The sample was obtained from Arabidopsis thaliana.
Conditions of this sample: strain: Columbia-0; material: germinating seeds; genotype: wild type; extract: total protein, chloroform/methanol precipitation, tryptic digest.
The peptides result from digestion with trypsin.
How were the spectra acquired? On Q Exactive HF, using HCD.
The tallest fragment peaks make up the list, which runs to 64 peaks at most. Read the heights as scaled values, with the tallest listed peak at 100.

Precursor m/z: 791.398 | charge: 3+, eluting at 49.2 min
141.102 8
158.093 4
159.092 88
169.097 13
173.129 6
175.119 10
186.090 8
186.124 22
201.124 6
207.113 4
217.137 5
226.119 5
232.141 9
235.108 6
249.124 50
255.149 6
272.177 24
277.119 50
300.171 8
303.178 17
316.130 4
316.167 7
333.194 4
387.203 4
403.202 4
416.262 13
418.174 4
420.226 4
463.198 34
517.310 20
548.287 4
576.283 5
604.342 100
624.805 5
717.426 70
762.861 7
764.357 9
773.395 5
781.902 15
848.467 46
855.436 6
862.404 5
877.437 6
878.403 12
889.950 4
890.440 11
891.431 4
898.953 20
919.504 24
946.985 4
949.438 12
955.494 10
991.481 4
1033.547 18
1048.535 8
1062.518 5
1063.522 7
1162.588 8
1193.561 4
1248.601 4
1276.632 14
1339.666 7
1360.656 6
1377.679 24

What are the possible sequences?
1) FEWISFK[+57.0215]TNENAMISTLAGR: 90%

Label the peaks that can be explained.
{"y1-NH3": 158.093, "Imm-W": 159.092, "int(IS-CO)": 173.129, "y1": 175.119, "int(IS)": 201.124, "int(SF-CO)": 207.113, "y2": 232.141, "int(SF)": 235.108, "a2": 249.124, "int(WI-CO)": 272.177, "b2": 277.119, "int(WI)": 300.171, "y3": 303.178, "int(EW)": 316.130, "int(AMI)": 316.167, "int(FK[+57.0215])": 333.194, "int(WIS)": 387.203, "int(AMIS)": 403.202, "y4": 416.262, "int(SFK[+57.0215])": 420.226, "b3": 463.198, "y5": 517.310, "a4": 548.287, "b4": 576.283, "y6": 604.342, "y7": 717.426, "b12²⁺": 762.861, "y14-NH3²⁺": 773.395, "y14²⁺": 781.902, "y8": 848.467, "y15²⁺": 855.436, "y16-H2O²⁺": 889.950, "y16-NH3²⁺": 890.440, "y16²⁺": 898.953, "y9": 919.504, "y17-NH3²⁺": 946.985, "y17²⁺": 955.494, "y10": 1033.547, "y18²⁺": 1048.535, "b18-NH3²⁺": 1062.518, "y11": 1162.588, "b9-NH3": 1193.561, "y12": 1276.632, "y13-NH3": 1360.656, "y13": 1377.679}

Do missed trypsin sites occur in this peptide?
Zero.

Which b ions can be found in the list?
b2, b3, b4 and b12.

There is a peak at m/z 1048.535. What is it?
The ion y18²⁺ accounts for m/z 1048.535: the last 18 residues (WISFKTNENAMISTLAGR), charge 2+.

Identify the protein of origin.
12S seed storage protein CRC (CRC, Q96318), residues 452 to 471 (shared; other genes: 2).